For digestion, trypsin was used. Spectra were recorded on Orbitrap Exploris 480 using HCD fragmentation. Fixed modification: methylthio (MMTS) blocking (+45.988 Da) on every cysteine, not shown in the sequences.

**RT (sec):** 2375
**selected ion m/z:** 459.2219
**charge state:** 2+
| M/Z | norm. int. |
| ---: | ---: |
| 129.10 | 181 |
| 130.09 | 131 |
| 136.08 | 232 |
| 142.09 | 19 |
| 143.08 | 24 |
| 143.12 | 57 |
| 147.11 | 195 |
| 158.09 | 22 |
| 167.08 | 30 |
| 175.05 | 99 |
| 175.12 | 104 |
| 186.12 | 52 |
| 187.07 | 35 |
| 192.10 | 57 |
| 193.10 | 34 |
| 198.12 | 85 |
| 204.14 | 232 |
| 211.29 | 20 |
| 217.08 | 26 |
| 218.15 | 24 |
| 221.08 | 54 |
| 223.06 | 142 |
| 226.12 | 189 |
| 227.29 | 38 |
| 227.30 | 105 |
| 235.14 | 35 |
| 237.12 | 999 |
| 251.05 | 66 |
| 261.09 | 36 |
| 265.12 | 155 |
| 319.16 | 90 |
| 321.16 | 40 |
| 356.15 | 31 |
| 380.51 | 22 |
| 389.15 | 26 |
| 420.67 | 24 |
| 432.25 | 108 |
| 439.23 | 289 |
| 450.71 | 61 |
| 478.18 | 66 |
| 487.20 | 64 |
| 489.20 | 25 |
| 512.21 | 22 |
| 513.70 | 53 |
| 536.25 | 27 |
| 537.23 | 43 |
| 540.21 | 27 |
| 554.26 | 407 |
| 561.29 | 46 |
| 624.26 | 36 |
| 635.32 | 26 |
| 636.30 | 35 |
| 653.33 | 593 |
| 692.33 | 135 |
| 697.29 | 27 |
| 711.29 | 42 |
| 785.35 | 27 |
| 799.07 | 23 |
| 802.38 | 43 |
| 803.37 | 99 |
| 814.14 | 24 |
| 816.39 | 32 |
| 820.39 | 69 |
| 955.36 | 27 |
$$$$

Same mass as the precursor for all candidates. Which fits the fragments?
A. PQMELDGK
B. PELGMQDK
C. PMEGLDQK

A.

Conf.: secure, 99%
Peaks accounted for: {"y1-H2O": 129.10, "y1-NH3": 130.09, "y1": 147.11, "y2-H2O": 186.12, "a2": 198.12, "y2": 204.14, "b2": 226.12, "y3": 319.16, "QME internal": 389.15, "y4": 432.25, "precursor-NH3²⁺": 450.71, "MELD internal": 489.20, "y5": 561.29, "y6": 692.33, "b6-NH3": 697.29, "y7-H2O": 802.38, "y7-NH3": 803.37, "y7": 820.39}